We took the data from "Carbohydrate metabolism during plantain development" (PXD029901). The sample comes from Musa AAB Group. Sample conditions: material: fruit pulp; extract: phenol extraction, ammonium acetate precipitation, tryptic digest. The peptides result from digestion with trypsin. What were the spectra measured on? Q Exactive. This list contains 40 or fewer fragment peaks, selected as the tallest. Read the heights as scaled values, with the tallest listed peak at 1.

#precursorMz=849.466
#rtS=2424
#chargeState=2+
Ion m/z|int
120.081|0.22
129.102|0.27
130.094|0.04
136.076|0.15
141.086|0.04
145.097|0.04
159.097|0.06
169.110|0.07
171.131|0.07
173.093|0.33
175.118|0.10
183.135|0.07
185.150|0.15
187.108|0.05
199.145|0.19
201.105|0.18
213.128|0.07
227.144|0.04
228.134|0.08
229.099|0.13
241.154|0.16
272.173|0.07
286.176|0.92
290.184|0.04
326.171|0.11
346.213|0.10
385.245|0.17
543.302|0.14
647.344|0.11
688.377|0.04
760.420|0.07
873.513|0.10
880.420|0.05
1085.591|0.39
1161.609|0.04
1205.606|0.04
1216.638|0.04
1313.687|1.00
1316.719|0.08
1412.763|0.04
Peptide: TAIVPMPDILGLGSSAR, probability 99%
Intensity explained: 65% | Order not shown by the fragments: T1-A2, P7-D8, G11-A16
Peak labels: [(145.097, "a2"), (173.093, "b2"), (175.118, "y1"), (201.105, "int(PM-CO)"), (228.134, "int(GLG)"), (229.099, "int(PM)"), (286.176, "b3"), (326.171, "int(PDI)"), (385.245, "b4"), (543.302, "y11^2+"), (647.344, "y7"), (760.420, "y8"), (873.513, "y9"), (1085.591, "y11"), (1216.638, "y12"), (1313.687, "y13"), (1412.763, "y14")]